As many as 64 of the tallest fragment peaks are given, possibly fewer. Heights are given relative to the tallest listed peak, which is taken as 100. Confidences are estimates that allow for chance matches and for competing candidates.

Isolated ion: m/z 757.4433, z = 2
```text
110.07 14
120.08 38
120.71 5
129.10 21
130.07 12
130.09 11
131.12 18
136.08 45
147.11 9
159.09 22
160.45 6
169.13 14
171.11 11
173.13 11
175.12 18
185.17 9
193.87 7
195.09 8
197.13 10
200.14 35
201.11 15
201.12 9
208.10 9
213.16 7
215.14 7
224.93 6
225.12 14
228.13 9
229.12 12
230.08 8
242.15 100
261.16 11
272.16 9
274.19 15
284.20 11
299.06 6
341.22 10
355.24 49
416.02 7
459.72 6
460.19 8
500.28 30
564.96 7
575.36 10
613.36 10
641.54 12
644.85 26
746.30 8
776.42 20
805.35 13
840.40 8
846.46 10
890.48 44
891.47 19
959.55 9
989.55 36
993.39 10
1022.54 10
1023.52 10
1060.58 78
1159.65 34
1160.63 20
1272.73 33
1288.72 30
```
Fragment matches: 242.15 b2; 1060.58 y9; 355.24 b3; 136.08 imm. Y; 890.48 y7; 989.55 y8; 1159.65 y10; 1272.73 y11; 500.28 y4; 776.42 y6; 175.12 y1; 274.19 y2; 225.12 b2-NH3; 229.12 int. EV; 284.20 int. LVA; 171.11 int. VA; 341.22 int. QLV; 613.36 y5; 201.12 int. EV-CO; 185.17 int. LV-CO; 213.16 int. LV
Best hit: IQLVAVNYIPEVR
Conf.: 99%
Next best: none in contention
Modified residues: none
Calculated monoisotopic mass: 1512.8664 Da
Error: +3.7 ppm
Bonds covered: 10 of 12
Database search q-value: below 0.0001
Neutral mass: 1512.872 Da
Order taken from the database: I1-Q2, P10-E11

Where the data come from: The sample was taken from Mus musculus. Sample details: material: brain tryptic digest; dose: 100 ng peptide injected. Peptides were generated by digestion with trypsin. Mass spectrometer Q Exactive, fragmentation HCD.